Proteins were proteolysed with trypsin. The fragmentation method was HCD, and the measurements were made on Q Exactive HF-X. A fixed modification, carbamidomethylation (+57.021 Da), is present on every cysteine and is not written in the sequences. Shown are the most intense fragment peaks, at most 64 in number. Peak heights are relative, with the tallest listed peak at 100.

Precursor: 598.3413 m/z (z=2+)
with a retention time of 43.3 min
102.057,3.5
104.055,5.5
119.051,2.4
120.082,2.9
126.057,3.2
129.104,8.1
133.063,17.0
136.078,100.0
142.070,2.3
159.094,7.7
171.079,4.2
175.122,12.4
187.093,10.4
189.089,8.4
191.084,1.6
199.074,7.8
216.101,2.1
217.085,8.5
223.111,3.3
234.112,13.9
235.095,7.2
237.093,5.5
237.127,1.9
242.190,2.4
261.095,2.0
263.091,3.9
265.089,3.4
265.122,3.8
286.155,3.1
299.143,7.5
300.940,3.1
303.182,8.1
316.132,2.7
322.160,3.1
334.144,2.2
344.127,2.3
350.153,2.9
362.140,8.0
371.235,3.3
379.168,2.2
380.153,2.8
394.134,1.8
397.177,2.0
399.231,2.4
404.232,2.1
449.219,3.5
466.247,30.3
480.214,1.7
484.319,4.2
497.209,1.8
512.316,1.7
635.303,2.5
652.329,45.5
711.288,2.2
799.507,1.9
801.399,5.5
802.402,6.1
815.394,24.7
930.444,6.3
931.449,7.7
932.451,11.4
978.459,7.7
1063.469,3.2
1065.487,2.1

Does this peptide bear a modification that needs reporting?
Nope.

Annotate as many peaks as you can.
y1 (133.063); y2 (234.112); y3 (397.177); b2 (242.190); b3 (371.235); b4 (484.319); b7 (799.507); y2-H2O (216.101); y2-NH3 (217.085); y3-H2O (379.168); y3-NH3 (380.153); y4-H2O (480.214); imm E (102.057); imm Y (136.078)

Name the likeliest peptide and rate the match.
* LKEILTTYTN	0.99